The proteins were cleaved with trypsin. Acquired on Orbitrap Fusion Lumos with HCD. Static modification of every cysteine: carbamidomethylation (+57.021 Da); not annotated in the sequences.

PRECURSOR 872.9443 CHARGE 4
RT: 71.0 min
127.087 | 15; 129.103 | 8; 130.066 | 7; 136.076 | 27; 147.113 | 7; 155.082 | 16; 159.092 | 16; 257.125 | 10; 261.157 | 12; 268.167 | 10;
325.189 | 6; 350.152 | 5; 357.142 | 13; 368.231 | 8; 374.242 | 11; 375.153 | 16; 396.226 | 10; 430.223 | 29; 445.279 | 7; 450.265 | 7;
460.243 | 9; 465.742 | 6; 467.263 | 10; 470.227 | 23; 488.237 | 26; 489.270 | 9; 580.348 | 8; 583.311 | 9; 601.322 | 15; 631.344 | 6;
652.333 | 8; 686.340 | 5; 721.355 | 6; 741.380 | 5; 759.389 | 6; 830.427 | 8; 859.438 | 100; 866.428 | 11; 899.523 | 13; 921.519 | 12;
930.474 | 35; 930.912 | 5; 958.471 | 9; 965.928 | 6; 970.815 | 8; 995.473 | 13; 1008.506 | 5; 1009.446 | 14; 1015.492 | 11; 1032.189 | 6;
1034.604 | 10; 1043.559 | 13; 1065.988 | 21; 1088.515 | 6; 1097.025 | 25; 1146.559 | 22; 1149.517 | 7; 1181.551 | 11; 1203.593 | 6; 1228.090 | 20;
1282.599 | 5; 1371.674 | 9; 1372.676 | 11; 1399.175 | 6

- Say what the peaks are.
  y(1) +K at 147.11, y(2) +N at 261.16, y(3) +I at 374.24, y(4) +D at 489.27, y(8) at 899.52, y(8)++ at 450.27, y(18)++ at 958.47, y(19)++ +N at 1015.49, y(20)++ +Y at 1097.03, y(21)++ +V at 1146.56, y(22)++ +Y at 1228.09, b(2) +GP at 155.08, b(3) +L at 268.17, b(4) +G at 325.19, b(5) +A at 396.23, b(6) +A at 467.26, b(7) +L at 580.35, b(10) +LNN at 921.52, b(11) +L at 1034.60, y(1)-H2O at 129.10, y(20)-NH3++ at 1088.52, a(2) at 127.09, a(5) at 368.23, Y immonium at 136.08

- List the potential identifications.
  * GPLGAALLNNLYVYNGAEHGHEANNPTVIDINK | 99%